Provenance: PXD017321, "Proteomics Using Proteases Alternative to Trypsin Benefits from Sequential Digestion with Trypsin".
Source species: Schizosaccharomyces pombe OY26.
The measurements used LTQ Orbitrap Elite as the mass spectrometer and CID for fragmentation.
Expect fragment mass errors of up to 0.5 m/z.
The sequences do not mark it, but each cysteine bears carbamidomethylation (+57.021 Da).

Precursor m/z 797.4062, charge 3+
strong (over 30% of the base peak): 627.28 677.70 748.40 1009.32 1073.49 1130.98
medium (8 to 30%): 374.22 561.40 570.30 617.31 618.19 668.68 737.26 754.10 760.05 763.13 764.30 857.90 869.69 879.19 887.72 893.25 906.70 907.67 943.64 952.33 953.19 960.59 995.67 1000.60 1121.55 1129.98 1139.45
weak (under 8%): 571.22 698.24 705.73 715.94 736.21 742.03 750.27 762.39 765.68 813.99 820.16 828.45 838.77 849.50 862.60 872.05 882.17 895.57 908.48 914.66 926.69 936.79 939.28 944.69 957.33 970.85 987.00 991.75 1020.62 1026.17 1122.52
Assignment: DARCNPPQSLLTGMNTFLKNL
Confidence: 99%
Lower-ranked matches: none found
Modifications: only the fixed ones
Calculated mass: 2389.1882 Da
Error: +3.6 ppm
Explained intensity: 38%
Backbone bonds with an ion: 11 of 20
Observed mass: 2389.197 Da
Order not shown by the fragments: D1-N5, P6-Q8, S9-L10, G13-M14, T16-F17
Peaks accounted for: 1009.32 -> b18²⁺, 1073.49 -> b19²⁺, 677.70 -> b12²⁺, 627.28 -> b11²⁺, 754.10 -> b20³⁺, 570.30 -> b10²⁺ or y10²⁺, 943.64 -> b17-H2O²⁺, 887.72 -> y16²⁺, 1139.45 -> b10, 952.33 -> b17²⁺, 1129.98 -> b20²⁺, 374.22 -> y3, 828.45 -> b15²⁺, 849.50 -> y7, 939.28 -> b8